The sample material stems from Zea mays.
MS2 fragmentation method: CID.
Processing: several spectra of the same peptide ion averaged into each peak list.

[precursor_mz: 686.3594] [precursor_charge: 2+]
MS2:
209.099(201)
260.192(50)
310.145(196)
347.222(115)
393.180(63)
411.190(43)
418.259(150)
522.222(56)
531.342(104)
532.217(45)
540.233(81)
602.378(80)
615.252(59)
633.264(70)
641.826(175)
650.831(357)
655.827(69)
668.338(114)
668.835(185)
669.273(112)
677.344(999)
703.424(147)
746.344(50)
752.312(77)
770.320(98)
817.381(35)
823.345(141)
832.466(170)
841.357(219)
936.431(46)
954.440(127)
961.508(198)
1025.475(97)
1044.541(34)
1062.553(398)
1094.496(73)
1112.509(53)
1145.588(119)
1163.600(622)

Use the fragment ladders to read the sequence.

The precursor at m/z 686.3594, charge 2+, has a neutral mass of 1370.704 Da.

Stepping through the y ions from the C-terminus, beginning from water plus a proton (19.018):
y2 260.192: +241.174 = tentatively K + L/I, order unknown
y3 347.222: +87.030 = S
y4 418.259: +71.037 = A
y5 531.342: +113.083 = L/I
y6 602.378: +71.036 = A
y7 703.424: +101.046 = T
y8 832.466: +129.042 = E
y9 961.508: +129.042 = E
y10 1062.553: +101.045 = T
y11 1163.600: +101.047 = T
From the last y ion to the intact peptide (MH+): 208.11 = tentatively A + H, order unknown

b series, reading in from the N-terminus, initial value a proton (1.007):
b2 209.099: +208.092 = tentatively A + H, order unknown
b3 310.145: +101.046 = T
b4 411.190: +101.045 = T
b5 540.233: +129.043 = E
b6 669.273: +129.040 = E
b7 770.320: +101.047 = T
b8 841.357: +71.037 = A
b9 954.440: +113.083 = L/I
b10 1025.475: +71.035 = A
b11 1112.509: +87.034 = S
Delta mass, final b ion to full peptide (MH+ minus water): 241.19 = tentatively K + L/I, order unknown

So far the sequence reads <gap 208.092>TTEETALAS<gap 241.174>, with masses in place of the unread parts. L is written for L/I.

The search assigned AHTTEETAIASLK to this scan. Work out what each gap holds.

- AH: calculated 208.096, observed 208.092
- LK: calculated 241.179, observed 241.174
Calculated mass 1370.704 Da; observed 1370.704 Da.

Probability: 99%
Peaks accounted for: b2 (209.099) | y2 (260.192) | b3 (310.145) | y3 (347.222) | b4-H2O (393.180) | b4 (411.190) | y4 (418.259) | b5-H2O (522.222) | y5 (531.342) | b5 (540.233) | y6 (602.378) | y12-H2O^2 (641.826) | y12^2 (650.831) | b6 (669.273) | precursor-H2O^2 (677.344) | y7 (703.424) | b7-H2O (752.312) | b7 (770.320) | b8-H2O (823.345) | y8 (832.466) | b8 (841.357) | b9-H2O (936.431) | b9 (954.440) | y9 (961.508) | b10 (1025.475) | y10-H2O (1044.541) | y10 (1062.553) | b11-H2O (1094.496) | b11 (1112.509) | y11-H2O (1145.588) | y11 (1163.600)